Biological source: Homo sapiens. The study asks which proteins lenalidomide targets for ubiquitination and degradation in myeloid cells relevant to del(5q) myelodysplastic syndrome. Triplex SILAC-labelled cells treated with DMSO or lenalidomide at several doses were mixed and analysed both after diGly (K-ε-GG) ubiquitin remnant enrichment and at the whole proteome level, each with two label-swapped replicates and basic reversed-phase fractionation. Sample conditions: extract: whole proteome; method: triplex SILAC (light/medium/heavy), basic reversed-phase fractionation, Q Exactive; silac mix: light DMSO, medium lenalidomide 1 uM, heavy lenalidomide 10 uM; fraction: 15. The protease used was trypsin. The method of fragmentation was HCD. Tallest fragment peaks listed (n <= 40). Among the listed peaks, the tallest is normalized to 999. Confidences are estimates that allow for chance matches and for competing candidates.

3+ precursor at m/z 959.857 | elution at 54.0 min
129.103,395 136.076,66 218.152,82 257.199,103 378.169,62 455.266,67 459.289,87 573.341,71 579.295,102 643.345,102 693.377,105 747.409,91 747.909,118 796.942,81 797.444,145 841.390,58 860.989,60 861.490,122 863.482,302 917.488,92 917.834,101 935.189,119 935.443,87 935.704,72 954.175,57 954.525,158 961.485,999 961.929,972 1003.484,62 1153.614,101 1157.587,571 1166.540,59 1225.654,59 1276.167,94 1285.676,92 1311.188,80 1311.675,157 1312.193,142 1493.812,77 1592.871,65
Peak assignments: 218.152 is y2+, 1157.587 is y11+, 579.295 is y11++, 1285.676 is y12+, 643.345 is y12++, 1311.188 is y25++, 257.199 is b2+, 129.103 is b2++, 573.341 is b6+, 1493.812 is b14+, 747.409 is b14++, 1592.871 is b15+, 796.942 is b15++, 860.989 is b16++, 954.175 is p-NH3+++, 378.169 is int. VYD, 136.076 is Y immonium, 747.909 is b14++ M+1, 797.444 is b15++ M+1, 861.490 is b16++ M+1
Rank 1: KKATGSPVSIFVYDVKPGAEEQTQVAK
Chance of being right: 60%